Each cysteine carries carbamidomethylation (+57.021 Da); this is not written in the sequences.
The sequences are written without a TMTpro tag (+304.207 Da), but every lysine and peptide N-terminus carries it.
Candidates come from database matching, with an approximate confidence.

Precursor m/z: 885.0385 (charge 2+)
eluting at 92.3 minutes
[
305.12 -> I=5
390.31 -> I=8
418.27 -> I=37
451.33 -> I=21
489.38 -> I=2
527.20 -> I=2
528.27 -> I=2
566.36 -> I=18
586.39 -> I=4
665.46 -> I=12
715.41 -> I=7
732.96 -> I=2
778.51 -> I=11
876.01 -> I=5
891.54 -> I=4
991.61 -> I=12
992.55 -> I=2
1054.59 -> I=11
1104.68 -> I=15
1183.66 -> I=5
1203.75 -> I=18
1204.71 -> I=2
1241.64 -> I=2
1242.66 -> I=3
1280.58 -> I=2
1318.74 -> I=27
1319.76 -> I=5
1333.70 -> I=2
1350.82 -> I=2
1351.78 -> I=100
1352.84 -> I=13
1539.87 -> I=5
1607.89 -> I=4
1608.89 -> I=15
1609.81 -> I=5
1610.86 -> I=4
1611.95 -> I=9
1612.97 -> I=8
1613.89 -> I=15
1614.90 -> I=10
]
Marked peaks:
a1: 390.31
b1: 418.27
y1: 451.33
y2: 566.36
b3: 586.39
y3: 665.46
b4: 715.41
y4: 778.51
precursor-H2O 2+: 876.01
y5: 891.54
b6: 991.61
b6 13C: 992.55
y6: 1054.59
b7: 1104.68
y7: 1183.66
b8: 1203.75
b8 13C: 1204.71
b9: 1318.74
b9 13C: 1319.76
y9-H2O: 1333.70
y9: 1351.78
y9 13C: 1352.84
Leading candidate: LPAEYLLVDK [confident]
PTMs: only the fixed ones; Monoisotopic mass: 1768.0632 Da; Precursor error: -0.4 ppm; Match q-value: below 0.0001; From protein: Catalase-peroxidase (katG, A0A291Q0V3); Location: 602-611; Protein's organism: Streptomyces formicae; Residues the ladder does not order: P2-A3

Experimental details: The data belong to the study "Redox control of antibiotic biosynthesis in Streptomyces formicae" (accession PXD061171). The sample was obtained from Streptomyces formicae. The sample: material: whole-cell biomass; medium: SFM agar; time: 5 days growth. Digest: trypsin. Instrument: Orbitrap Eclipse; fragmentation: CID. Fragments were measured at unit resolution, so match them within 0.5 m/z.